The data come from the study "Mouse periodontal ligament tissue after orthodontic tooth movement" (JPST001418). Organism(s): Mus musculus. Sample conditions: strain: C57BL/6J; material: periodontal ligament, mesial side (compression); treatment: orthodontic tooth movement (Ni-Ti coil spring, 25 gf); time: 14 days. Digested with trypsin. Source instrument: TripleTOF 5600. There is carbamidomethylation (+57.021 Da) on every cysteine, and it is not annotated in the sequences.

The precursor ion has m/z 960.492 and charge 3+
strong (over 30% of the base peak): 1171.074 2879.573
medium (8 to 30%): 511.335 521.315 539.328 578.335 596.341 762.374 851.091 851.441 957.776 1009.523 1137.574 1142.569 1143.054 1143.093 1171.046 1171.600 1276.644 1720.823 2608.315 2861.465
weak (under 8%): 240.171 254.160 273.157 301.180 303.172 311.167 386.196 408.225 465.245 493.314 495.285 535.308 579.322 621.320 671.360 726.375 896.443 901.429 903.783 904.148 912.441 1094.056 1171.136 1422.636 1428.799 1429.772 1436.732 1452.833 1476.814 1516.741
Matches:
1) GLTGPIGPP(ox)GPAGAPGDKGEAGPSGPP(ox)GPTGAR (prob. 0.30)
Measured neutral mass: 2878.454 Da
Marked peaks:
303.172: y3
311.167: b4-H2O
408.225: b5-H2O
521.315: b6-H2O
539.328: b6
578.335: b7-H2O
596.341: b7
671.360: y7
726.375: y16 2+
896.443: y20 2+
903.783: y31 3+
912.441: y10
1009.523: y11
1094.056: y25 2+
1137.574: y13
1142.569: y26 2+
1171.074: y27 2+
1720.823: y19
2608.315: y30